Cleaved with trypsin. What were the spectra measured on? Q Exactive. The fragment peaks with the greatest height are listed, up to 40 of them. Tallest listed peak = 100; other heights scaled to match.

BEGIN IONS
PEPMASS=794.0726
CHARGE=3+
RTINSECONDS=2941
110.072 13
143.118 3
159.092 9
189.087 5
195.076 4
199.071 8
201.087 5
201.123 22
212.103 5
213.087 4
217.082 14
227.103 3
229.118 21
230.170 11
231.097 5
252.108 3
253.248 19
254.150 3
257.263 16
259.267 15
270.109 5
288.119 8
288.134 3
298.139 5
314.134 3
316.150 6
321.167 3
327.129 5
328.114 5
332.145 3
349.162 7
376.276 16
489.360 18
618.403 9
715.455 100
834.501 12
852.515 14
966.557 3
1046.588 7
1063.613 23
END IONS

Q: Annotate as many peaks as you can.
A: 376.276 is y1; 489.360 is y2; 618.403 is y3; 715.455 is y4; 852.515 is y5; 966.557 is y6; 1063.613 is y7; 229.118 is b2; 316.150 is b3; 834.501 is y5-H2O; 1046.588 is y7-NH3; 298.139 is b3-H2O; 201.123 is a2; 189.087 is int(ES-CO); 199.071 is int(ES-H2O); 201.087 is int(EA); 212.103 is int(NP); 213.087 is int(TE-H2O); 217.082 is int(ES); 227.103 is int(PE); 231.097 is int(TE); 252.108 is int(NH); 270.109 is int(SEA-H2O); 288.119 is int(SEA); 288.134 is int(TW); 314.134 is int(TET-H2O); 332.145 is int(TET); 349.162 is int(PNH); 110.072 is immonium H; 159.092 is immonium W; 230.170 is whole tag

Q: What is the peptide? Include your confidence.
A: VESEAGLTETWNPNHPELK[TMT6plex]
Confidence in the match: 99%

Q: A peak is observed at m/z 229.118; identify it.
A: At m/z 229.118 the ion is b2, which denotes the first 2 residues (VE), charge 1+.

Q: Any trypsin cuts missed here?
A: There are none.